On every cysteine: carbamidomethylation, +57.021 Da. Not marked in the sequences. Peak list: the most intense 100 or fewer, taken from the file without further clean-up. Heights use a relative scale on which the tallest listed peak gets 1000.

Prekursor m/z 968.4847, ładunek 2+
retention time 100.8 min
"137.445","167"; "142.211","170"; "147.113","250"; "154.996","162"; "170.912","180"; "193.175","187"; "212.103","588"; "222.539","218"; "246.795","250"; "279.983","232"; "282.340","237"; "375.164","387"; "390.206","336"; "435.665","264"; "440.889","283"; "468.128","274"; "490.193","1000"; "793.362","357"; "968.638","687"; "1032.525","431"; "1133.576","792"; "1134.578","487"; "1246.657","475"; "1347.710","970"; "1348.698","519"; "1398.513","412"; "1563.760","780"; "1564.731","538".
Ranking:
1. PNYDVTLTNACIALSQR: 99%
Chemical formula: C82H134N24O28S | Mass error: +1.5 ppm | Protein: Leukotriene A-4 hydrolase (Lta4h, P24527) | Protein positions: 459-475 | Observed mass: 1934.955 Da | Residues the ladder does not order: P1-N2, N9-L14, S15-R17
Assigned peaks:
| m/z | ion |
|---|---|
| 212.103 | b2 |
| 375.164 | b3 |
| 390.206 | y3 |
| 490.193 | b4 |
| 1032.525 | y9 |
| 1133.576 | y10 |
| 1134.578 | y10 isotope |
| 1246.657 | y11 |
| 1347.710 | y12 |

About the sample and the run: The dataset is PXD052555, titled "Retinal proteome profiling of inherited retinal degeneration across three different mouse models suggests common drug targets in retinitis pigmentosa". Source species: Mus musculus. Sample conditions: material: retina; genotype: wild type; health: healthy; time: postnatal day 38; setting: dark rearing to postnatal day 28, then cyclic light rearing for 9 days; sex: male. Proteolysis was carried out with trypsin. Acquired on Q Exactive with HCD.